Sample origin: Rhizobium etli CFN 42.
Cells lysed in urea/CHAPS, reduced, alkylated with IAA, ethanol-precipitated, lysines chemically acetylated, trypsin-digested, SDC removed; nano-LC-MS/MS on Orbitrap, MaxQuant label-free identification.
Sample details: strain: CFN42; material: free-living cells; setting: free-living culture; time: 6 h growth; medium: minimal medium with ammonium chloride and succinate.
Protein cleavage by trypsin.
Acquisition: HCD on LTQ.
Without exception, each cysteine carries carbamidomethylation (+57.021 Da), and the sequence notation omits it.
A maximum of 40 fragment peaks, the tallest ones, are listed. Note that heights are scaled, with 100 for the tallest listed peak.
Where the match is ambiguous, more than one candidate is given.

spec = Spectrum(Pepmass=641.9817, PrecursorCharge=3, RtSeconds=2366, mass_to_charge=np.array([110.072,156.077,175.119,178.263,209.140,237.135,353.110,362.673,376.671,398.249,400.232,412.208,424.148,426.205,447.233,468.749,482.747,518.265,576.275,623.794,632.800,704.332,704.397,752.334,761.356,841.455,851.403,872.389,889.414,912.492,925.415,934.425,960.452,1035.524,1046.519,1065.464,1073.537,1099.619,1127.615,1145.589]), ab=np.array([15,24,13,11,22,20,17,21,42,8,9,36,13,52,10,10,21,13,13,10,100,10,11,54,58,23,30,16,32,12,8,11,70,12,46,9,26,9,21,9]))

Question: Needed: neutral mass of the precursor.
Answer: It is 1922.923 Da, since (m/z − 1.00728) × 3 gives that value.

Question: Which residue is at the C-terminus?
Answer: R, that is, arginine.

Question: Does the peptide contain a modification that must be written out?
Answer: No modification to report.

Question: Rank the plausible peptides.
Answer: LDDRDHVIAQGQENSAR
Confidence in the match: very strong

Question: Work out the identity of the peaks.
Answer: y1 175.119, y4 447.233, y5 576.275, y6 704.332, y7 761.356, y8 889.414, y9 960.452, y10 1073.537, b6 752.334, b6 2+ 376.671, b7 851.403, b7 2+ 426.205, b8 2+ 482.747, b9 1035.524, b9 2+ 518.265, y8-NH3 872.389, HV-CO internal 209.140, HV internal 237.135, imm(H) 110.072

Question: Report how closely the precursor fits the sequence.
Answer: The theoretical value, m/z 641.9804, yields a relative error of +2.0 ppm.